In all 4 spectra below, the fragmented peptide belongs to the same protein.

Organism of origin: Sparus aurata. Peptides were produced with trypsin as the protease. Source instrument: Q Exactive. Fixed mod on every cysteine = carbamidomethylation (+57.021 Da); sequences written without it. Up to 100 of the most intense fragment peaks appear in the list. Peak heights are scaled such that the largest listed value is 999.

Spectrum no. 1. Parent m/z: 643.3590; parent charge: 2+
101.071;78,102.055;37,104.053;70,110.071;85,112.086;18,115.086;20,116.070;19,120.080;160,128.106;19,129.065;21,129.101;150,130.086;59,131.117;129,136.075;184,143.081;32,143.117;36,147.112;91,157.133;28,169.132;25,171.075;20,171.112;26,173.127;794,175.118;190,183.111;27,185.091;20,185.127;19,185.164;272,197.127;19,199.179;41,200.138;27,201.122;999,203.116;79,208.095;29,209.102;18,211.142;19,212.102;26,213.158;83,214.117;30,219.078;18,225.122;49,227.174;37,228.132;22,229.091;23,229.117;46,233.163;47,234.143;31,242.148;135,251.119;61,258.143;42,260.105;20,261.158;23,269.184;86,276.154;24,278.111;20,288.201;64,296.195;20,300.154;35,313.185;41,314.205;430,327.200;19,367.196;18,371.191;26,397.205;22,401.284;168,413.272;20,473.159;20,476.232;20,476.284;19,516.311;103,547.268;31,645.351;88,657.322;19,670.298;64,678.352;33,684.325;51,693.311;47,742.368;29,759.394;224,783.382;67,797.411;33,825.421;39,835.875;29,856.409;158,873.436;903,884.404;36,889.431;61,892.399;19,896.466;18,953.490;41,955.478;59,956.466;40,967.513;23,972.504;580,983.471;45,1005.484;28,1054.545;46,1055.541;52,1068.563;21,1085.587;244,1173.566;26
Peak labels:
E immonium 102.055
R-17 immonium 112.086
a2 173.127
y1 175.118
b2-18 183.111
int. LV-28 185.164
int. LL-28 199.179
b2 201.122
int. LV 213.158
int. VN 214.117
int. LL 227.174
int. NN 229.091
int. DL 229.117
y2 288.201
b3-18 296.195
b3 314.205
int. LVN 327.200
y3 401.284
b4 413.272
int. NNED 473.159
y4 516.311
y5 645.351
y6-17 742.368
y6 759.394
y7-17 856.409
y7 873.436
y8-17 955.478
y8 972.504
y9-17 1068.563
y9 1085.587
Best candidate: SLLVNNEDLLR (very high)

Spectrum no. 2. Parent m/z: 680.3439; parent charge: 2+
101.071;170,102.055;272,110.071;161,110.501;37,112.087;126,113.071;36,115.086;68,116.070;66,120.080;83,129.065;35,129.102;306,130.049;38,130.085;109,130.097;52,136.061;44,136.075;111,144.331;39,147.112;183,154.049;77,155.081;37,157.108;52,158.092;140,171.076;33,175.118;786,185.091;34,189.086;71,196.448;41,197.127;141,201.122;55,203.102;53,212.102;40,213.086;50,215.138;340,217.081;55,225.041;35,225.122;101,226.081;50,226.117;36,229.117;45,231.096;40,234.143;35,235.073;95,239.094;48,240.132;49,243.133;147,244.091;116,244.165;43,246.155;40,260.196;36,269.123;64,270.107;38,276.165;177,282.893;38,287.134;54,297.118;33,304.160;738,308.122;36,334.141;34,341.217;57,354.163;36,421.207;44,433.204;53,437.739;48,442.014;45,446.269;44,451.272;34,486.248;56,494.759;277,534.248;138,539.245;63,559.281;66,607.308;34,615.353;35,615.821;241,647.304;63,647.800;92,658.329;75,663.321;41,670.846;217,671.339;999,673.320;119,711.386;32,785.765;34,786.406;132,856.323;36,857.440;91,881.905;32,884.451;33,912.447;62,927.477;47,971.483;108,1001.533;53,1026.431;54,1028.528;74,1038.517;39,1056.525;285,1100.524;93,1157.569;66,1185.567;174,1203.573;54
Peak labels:
a1 102.055
R-17 immonium 112.087
y1-18 157.108
y1-17 158.092
y1 175.118
int. TE-28 203.102
int. TE-18 213.086
a2 215.138
b2-18 225.122
int. EN-18 226.081
int. TE 231.096
b2 243.133
int. EN 244.091
y2-17 287.134
y2 304.160
b3-18 354.163
y3 433.204
y7^2 437.739
y8-17^2 486.248
y8^2 494.759
y4 534.248
b5-18 539.245
y9^2 559.281
y10-17^2 607.308
y10^2 615.821
parent-18^2 671.339
y5-17 673.320
y6-17 786.406
y7-17 857.440
b8 927.477
y8-17 971.483
a9 1028.528
b9-18 1038.517
b9 1056.525
y9-17 1100.524
a10 1157.569
b10 1185.567
Best candidate: ELENALRTEER (very high)

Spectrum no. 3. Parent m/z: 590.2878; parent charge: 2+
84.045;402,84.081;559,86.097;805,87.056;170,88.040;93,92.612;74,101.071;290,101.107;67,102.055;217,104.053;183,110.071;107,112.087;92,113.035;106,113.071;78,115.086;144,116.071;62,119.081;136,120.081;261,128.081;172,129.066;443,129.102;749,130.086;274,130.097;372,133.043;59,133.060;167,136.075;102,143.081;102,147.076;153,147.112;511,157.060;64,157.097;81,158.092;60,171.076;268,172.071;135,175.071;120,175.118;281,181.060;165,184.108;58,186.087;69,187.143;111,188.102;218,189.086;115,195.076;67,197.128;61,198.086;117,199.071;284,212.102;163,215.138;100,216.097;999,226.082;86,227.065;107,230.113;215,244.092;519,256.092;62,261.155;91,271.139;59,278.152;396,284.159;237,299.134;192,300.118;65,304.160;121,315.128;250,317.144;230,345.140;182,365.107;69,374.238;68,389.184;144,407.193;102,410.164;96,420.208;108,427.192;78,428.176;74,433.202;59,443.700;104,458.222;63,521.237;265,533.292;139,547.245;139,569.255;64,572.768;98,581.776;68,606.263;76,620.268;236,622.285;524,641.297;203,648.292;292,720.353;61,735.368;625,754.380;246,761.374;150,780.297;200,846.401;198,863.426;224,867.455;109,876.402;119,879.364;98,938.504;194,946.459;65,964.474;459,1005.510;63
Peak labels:
E-18 immonium 84.045
K-17 immonium 84.081
L/I immonium 86.097
N immonium 87.056
Q immonium 101.071
K immonium 101.107
E immonium 102.055
M immonium 104.053
y1-18 129.102
y1-17 130.086
y1 147.112
a2 188.102
b2-18 198.086
b2-17 199.071
b2 216.097
y2 278.152
b3-18 299.134
b3-17 300.118
b3 317.144
int. TNE 345.140
y3-18 389.184
y3 407.193
b4-18 427.192
b4-17 428.176
int. LTNE 458.222
y4 521.237
parent-17^2 581.776
y5 622.285
y6 735.368
y7-17 846.401
y7 863.426
y8-18 946.459
y8 964.474
Best candidate: TNTQLTNEMK (very high)

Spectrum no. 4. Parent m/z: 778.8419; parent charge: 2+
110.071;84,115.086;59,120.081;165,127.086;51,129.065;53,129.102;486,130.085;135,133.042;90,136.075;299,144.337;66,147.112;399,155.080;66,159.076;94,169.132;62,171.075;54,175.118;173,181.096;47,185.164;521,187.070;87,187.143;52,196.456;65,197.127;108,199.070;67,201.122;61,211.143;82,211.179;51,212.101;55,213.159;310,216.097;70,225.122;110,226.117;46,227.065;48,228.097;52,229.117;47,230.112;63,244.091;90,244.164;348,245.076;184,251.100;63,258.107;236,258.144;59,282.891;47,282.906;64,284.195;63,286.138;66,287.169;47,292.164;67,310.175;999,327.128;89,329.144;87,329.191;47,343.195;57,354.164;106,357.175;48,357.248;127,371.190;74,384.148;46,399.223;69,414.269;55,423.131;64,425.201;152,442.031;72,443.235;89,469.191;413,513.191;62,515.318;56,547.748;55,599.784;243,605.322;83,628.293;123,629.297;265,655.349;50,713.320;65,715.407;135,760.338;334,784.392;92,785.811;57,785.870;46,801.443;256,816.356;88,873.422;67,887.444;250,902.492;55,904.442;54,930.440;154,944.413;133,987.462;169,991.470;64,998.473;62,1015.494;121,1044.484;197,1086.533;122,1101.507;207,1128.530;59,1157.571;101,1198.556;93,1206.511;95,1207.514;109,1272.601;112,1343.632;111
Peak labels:
a2 159.076
y1 175.118
b2 187.070
y3 329.191
y4 443.235
b6 513.191
y13^2 599.784
y14^2 628.293
y6 629.297
y7 760.338
y8 873.422
y9 930.440
y10 987.462
y11 1044.484
y12 1101.507
y13 1198.556
Best candidate: DADGPGGGGLMGENGPR (very high)

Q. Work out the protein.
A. Myosin tail domain-containing protein (LOC115593208, A0A671VLB5).

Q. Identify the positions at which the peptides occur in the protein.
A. DADGPGGGGLMGENGPR (430-446), SLLVNNEDLLR (623-633), TNTQLTNEMK (634-643), ELENALRTEER (955-965).

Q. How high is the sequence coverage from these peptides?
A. Coverage 4% (49/1095 residues).